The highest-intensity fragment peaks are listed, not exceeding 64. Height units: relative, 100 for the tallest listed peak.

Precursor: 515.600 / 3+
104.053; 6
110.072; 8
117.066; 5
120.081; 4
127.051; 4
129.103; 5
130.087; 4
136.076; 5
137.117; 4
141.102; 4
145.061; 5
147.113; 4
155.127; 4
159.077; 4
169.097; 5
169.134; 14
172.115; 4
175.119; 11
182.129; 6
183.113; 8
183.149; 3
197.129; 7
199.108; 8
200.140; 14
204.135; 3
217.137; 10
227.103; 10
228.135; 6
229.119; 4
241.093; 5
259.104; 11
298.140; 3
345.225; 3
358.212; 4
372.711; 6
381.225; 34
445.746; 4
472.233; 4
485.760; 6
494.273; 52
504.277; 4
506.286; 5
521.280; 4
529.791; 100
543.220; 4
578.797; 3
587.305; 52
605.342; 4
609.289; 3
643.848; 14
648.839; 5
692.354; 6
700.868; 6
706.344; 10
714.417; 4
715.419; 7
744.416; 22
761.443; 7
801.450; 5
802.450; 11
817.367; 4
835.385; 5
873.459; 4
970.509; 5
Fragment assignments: y1 175.12, y3 345.23, y6 761.44, y6^2 381.23, y7^2 445.75, y8^2 494.27, y9^2 529.79, y10^2 587.31, y11^2 643.85, y12^2 700.87, b2 145.06, b3 259.10, y6-NH3 744.42, y6-NH3^2 372.71, y7-NH3 873.46, y8-NH3 970.51, y8-NH3^2 485.76, y9-NH3^2 521.28, y10-NH3^2 578.80, y12-NH3^2 692.35, b2-H2O 127.05, b3-H2O 241.09, a2 117.07, int. AP-CO 141.10, int. AP 169.10, int. PE-CO 199.11, int. NL-CO 200.14, int. PE 227.10, int. NL 228.14, int. LD 229.12, int. APE 298.14, imm(Y) 136.08
Rank 1: GSNLDAPEPYRIGR
Conf.: 0.99
Modifications: none; Formula: C66H105N21O22; Matched intensity: 71%; Species: Homo sapiens; Measured neutral mass: 1543.778 Da; Order taken from the database: G1-S2, P9-R11, I12-G13

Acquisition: Organism of origin: Homo sapiens. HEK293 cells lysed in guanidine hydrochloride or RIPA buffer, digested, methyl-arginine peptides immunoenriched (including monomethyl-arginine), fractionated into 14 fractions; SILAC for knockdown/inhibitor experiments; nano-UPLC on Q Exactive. Sample conditions: strain: HEK293; material: cells; extract: total proteome; method: SILAC labelling; fraction: 11. Digested with trypsin. Fragmentation used: HCD.